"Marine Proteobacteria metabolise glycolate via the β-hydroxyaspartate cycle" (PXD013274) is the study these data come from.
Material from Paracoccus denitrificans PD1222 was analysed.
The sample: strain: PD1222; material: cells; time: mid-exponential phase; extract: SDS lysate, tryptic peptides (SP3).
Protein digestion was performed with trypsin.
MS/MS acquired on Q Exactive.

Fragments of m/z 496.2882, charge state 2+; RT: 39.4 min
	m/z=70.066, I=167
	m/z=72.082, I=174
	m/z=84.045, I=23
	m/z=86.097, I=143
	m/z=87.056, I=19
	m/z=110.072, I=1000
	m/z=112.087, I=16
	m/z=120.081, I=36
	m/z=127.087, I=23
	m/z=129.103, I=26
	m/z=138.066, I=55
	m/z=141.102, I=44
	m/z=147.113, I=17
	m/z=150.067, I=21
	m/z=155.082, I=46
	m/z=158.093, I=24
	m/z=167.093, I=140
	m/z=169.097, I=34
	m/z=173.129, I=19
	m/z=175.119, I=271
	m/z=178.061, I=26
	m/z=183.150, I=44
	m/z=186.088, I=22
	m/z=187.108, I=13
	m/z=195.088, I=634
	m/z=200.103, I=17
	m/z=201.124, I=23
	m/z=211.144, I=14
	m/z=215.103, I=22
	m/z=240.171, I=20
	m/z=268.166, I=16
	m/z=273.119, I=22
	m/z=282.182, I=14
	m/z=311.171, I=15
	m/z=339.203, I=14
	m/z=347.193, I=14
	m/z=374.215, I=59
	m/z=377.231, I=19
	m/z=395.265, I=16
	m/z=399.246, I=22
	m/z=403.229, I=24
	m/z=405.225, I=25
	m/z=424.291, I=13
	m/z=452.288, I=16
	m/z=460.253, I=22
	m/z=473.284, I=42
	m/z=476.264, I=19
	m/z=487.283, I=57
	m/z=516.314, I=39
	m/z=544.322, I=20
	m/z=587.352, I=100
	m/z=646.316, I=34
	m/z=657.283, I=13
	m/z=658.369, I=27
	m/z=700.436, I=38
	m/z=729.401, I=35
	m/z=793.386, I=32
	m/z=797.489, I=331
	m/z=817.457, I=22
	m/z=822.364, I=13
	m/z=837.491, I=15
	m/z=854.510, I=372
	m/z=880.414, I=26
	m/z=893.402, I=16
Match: HGPIALIDR, 0.99
Formula: C44H74N14O12
Monoisotopic mass: 990.5611 Da
Error: +0.8 ppm
Intensity explained: 78%
Cleavages seen: 7 of 8
From protein: Glutamine--fructose-6-phosphate aminotransferase [isomerizing] (glmS, A1AZN7)
Measured neutral mass: 990.562 Da
Residues the ladder does not order: I7-D8
Peak assignments: 70.066 imm. P; 86.097 imm. L/I; 110.072 imm. H; 112.087 imm. R-NH3; 127.087 internal GP-CO; 155.082 internal GP; 158.093 y1-NH3; 167.093 a2; 175.119 y1; 183.150 internal PI-CO; 195.088 b2; 211.144 internal PI; 268.166 internal GPI; 273.119 y2-NH3; 282.182 internal PIA; 339.203 internal GPIA; 377.231 a4; 395.265 internal PIAL; 399.246 y7^2+; 403.229 y3; 405.225 b4; 476.264 b5; 487.283 prec-H2O^2+; 516.314 y4; 587.352 y5; 700.436 y6; 797.489 y7; 817.457 b8; 837.491 y8-NH3; 854.510 y8
Probably mixed in: ISFGEGVER (2+), giving 201.124 b2; 460.253 y4; 646.316 y6; 793.386 y7; 880.414 y8